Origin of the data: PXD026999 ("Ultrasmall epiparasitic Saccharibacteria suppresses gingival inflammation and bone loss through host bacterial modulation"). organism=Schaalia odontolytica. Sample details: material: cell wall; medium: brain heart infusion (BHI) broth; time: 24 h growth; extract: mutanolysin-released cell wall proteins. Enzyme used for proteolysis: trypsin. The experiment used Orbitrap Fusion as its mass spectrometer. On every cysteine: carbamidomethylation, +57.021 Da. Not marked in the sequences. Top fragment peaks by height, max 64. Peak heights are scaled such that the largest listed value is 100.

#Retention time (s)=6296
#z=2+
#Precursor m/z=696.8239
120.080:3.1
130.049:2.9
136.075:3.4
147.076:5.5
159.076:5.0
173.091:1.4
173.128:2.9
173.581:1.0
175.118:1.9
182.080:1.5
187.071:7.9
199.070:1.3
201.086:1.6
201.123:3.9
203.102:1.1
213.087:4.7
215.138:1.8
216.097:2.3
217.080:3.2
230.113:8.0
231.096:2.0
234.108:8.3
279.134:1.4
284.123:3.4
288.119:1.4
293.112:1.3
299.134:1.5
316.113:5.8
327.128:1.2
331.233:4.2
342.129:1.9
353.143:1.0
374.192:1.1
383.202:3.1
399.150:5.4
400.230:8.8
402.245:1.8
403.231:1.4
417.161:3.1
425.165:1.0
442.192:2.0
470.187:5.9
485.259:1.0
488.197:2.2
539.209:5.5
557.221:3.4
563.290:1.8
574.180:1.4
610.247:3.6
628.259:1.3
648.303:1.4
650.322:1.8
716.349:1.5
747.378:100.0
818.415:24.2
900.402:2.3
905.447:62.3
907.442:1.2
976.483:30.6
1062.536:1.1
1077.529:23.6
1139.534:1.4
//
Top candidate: DAETASAPSYPQR
Conf.: 99%
PTMs: none | Calculated mass: 1391.6317 Da | Bonds covered: 10 of 12 | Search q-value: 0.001 | Neutral mass: 1391.633 Da | Order taken from the database: D1-A2, P11-Q12
Annotation: y6 at 747.378, y8 at 905.447, y9 at 976.483, y7 at 818.415, y10 at 1077.529, y3 at 400.230, internal-ASA at 230.113, b2 at 187.071, b5-18 at 470.187, b3 at 316.113, b4-18 at 399.150, a2 at 159.076, internal-ET-18 at 213.087, b6-18 at 557.221, imm. Y at 136.075, y3-17 at 383.202, b4 at 417.161, b5 at 488.197, internal-ET at 231.096, y1 at 175.118, y4 at 563.290, y5 at 650.322, internal-AE at 201.086, internal-TA at 173.091, a3 at 288.119, b7-18 at 628.259, internal-ET-28 at 203.102, y6(2+) at 374.192